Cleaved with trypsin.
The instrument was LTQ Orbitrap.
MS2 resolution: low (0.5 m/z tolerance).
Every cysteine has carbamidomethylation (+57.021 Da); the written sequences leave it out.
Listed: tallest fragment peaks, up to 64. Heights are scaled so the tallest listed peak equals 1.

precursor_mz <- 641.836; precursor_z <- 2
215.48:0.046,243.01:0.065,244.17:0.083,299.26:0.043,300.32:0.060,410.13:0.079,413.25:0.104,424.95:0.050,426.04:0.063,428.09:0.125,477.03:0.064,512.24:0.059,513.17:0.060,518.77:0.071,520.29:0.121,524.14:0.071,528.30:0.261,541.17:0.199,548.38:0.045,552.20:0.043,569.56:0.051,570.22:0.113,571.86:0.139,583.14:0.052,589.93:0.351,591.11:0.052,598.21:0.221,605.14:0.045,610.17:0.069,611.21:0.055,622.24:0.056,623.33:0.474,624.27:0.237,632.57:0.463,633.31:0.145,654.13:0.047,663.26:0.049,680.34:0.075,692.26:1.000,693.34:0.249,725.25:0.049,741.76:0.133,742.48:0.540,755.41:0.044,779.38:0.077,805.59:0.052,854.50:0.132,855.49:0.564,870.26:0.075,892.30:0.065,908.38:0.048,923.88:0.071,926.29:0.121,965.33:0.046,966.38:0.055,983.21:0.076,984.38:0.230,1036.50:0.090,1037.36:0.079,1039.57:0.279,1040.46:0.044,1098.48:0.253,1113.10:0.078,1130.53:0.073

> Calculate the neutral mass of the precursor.
First m/z − 1.00728, then × 2: 1281.657 Da.

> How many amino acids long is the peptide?
Peptide length = 11 residues.

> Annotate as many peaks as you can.
413.25 -> y3 +LFK[+6.0201]; 528.30 -> y4 +D; 742.48 -> y6 +VD; 855.49 -> y7 +L; 984.38 -> y8 +E; 1098.48 -> y9 +N; 598.21 -> y10²⁺ +P; 428.09 -> b4; 541.17 -> b5 +L; 755.41 -> b7 +VD; 870.26 -> b8 +D; 1130.53 -> b10 +LF; 725.25 -> y6-NH3; 410.13 -> b4-H2O; 524.14 -> b5-NH3; 622.24 -> b6-H2O; 623.33 -> b6-NH3; 965.33 -> b9-H2O; 513.17 -> a5; 632.57 -> parent-H2O²⁺; 624.27 -> b6-NH3 13C

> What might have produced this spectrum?
1) SPNELVDDLFK[+6.0201] (confidence 99%)

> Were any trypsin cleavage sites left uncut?
Zero missed sites.

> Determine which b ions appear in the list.
b4, b5, b7, b8 and b10.

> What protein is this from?
NSFL1 cofactor p47 (Nsfl1c, Q9CZ44), residues 114 to 124.